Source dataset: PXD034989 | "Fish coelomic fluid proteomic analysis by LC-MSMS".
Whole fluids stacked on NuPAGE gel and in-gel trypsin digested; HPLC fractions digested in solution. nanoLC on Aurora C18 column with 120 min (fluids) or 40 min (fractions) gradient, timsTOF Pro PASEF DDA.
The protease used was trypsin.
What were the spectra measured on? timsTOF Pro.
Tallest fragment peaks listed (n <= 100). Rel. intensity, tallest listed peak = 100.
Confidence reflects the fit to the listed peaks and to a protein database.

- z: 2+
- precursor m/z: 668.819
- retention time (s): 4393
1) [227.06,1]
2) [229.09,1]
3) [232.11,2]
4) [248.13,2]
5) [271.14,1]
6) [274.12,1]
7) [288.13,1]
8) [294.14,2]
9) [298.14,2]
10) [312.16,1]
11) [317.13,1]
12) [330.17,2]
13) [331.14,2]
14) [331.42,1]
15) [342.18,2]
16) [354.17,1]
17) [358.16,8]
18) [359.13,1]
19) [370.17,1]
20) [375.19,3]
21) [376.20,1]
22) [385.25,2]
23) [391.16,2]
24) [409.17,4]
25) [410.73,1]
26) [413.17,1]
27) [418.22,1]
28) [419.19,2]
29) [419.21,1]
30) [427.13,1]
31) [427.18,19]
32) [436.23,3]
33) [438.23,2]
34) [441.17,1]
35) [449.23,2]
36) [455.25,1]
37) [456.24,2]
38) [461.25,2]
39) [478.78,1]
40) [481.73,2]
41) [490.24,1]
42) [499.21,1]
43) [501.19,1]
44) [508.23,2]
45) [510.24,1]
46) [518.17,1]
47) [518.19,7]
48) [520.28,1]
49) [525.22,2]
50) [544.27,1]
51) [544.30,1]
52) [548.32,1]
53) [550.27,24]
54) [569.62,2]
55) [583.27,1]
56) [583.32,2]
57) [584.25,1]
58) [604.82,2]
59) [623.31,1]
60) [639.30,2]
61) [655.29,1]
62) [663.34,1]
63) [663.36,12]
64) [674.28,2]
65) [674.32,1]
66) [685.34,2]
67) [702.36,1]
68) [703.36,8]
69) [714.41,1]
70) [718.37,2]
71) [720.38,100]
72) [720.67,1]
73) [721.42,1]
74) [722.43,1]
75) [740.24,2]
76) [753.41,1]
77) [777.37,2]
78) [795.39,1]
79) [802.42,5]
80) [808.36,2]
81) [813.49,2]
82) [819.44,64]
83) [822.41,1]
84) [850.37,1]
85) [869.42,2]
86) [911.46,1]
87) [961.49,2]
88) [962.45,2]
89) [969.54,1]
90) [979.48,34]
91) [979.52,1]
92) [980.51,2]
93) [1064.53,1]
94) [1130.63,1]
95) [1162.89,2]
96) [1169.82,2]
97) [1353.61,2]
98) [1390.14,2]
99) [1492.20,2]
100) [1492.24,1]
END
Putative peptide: (ac)-SDLC(cam)VGINGFGR, near certain, 99%
Molecular formula: C56H89N17O19S | Calculated monoisotopic mass: 1335.6241 Da | Share of listed intensity explained: 67% | Precursor neutral mass: 1335.623 Da | Stretches of unproven order: S1-L3, G9-R12
Assignments:
- y4, 436.23
- y5, 550.27
- y6, 663.36
- y7, 720.38
- y8, 819.44
- y9, 979.48
- y9++, 490.24
- b3, 358.16
- b4, 518.19
- b6, 674.28
- y4-H2O, 418.22
- y4-NH3, 419.21
- y7-NH3, 703.36
- y8-NH3, 802.42
- y9-NH3, 962.45
- y9-NH3++, 481.73
- b2-H2O, 227.06
- a3, 330.17
- int LC(cam), 274.12
- int C(cam)VG, 317.13
- int GING, 342.18